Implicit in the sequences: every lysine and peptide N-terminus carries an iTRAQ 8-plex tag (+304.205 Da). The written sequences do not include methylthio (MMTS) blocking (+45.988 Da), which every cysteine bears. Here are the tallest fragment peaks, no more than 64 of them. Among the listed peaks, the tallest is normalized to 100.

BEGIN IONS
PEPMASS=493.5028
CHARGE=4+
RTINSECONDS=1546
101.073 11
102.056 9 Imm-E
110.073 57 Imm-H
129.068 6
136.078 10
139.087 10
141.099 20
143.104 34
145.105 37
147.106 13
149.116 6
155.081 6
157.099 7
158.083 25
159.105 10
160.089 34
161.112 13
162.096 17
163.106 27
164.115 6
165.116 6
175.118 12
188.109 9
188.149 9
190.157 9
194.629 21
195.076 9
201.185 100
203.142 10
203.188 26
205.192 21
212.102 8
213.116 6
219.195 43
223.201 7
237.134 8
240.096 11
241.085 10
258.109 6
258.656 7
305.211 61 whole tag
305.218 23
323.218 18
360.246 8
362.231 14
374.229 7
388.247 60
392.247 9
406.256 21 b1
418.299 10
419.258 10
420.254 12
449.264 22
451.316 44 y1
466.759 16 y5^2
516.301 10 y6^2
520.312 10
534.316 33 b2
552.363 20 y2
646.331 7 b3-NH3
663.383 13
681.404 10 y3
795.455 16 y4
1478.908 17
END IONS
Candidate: TQEQCVHNETK (near certain)
Elemental formula: C67[13C]14H135N23[15N]2O27S2 | Intensity explained: 26% | Bonds covered: 8 of 10 | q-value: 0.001 | Protein match: Dynamin-like GTPase OPA1, mitochondrial (OPA1, O60313) | Protein positions: 782-792 | Species: Homo sapiens | Neutral mass: 1969.982 Da | Residues the ladder does not order: E3-C5

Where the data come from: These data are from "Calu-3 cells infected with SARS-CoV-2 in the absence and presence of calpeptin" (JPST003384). Sample species: Homo sapiens. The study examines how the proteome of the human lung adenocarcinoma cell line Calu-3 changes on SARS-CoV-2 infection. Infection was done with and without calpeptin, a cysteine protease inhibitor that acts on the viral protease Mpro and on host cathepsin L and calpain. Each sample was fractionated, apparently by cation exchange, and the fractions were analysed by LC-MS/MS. The sample: strain: Calu-3; material: cells. Proteins were proteolysed with trypsin. Acquisition was done on TripleTOF 5600.